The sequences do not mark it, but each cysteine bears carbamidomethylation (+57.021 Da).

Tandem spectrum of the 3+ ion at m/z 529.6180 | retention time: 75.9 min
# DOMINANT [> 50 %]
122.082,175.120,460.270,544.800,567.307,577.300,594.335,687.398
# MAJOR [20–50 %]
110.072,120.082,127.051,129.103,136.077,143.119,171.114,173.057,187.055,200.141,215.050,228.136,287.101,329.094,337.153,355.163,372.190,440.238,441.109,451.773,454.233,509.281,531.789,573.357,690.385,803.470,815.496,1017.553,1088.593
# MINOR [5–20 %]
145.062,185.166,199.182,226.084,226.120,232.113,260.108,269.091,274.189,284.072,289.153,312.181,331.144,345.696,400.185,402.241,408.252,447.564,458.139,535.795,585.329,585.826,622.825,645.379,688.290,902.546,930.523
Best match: GDNIVASDKNIWVR (very high)
Elemental formula: C69H111N21O22; Error: +6.9 ppm; Share of listed intensity explained: 50%; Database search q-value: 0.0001
Matched peaks: 143.119 int VA-CO, 145.062 a2, 171.114 int VA, 173.057 b2, 175.120 y1, 200.141 int NI-CO, 228.136 int NI, 269.091 b3-H2O, 274.189 y2, 287.101 b3, 372.190 a4, 400.185 b4, 408.252 y6 2+, 460.270 y3, 509.281 y8 2+, 535.795 y9-H2O 2+, 544.800 y9 2+, 573.357 y4, 585.329 y10-H2O 2+, 585.826 y10-NH3 2+, 594.335 y10 2+, 687.398 y5, 815.496 y6, 930.523 y7, 1017.553 y8, 1088.593 y9

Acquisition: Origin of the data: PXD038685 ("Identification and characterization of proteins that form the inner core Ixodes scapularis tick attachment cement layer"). Species listed for the study: Ixodes scapularis and Oryctolagus cuniculus. Recorded for this sample: extract: urea protein extract, trypsin digest. Proteins were digested with trypsin. The instrument in this experiment was Q Exactive HF.